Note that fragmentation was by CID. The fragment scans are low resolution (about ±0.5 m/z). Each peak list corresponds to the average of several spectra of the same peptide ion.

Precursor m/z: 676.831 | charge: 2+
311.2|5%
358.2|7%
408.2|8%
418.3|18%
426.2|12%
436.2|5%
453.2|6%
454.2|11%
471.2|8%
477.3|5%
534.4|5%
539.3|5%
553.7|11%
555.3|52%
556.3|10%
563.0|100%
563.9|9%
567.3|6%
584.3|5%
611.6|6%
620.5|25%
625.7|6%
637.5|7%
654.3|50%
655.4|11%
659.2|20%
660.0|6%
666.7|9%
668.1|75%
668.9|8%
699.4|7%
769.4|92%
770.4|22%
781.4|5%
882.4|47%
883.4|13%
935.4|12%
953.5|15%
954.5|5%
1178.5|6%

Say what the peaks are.
y3 (418.3) | b5-H2O (453.2) | b5-NH3 (454.2) | b5 (471.2) | y8++ (477.3) | y9++ (534.4) | y4 (555.3) | y4 iso1 (556.3) | y10++ (563.0) | b6-NH3 (567.3) | b6 (584.3) | y11++ (620.5) | y5 (654.3) | y5 iso1 (655.4) | precursor-H2O++ (668.1) | b7 (699.4) | y6 (769.4) | y6 iso1 (770.4) | b8-NH3 (781.4) | y7 (882.4) | y7 iso1 (883.4) | b9 (935.4) | y8 (953.5) | y8 iso1 (954.5) | b11 (1178.5)

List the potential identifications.
#1 IDGNAIDVHNER - 99%

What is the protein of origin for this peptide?
Glyceraldehyde-3-phosphate dehydrogenase 1 (tdh1, P78958), residues 69 to 80.

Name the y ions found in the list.
y3, y4, y5, y6, y7, y8, y9, y10 and y11.

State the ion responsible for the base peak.
The peak at m/z 563.0 belongs to y10++, i.e. the last 10 residues (GNAIDVHNER), charge 2+.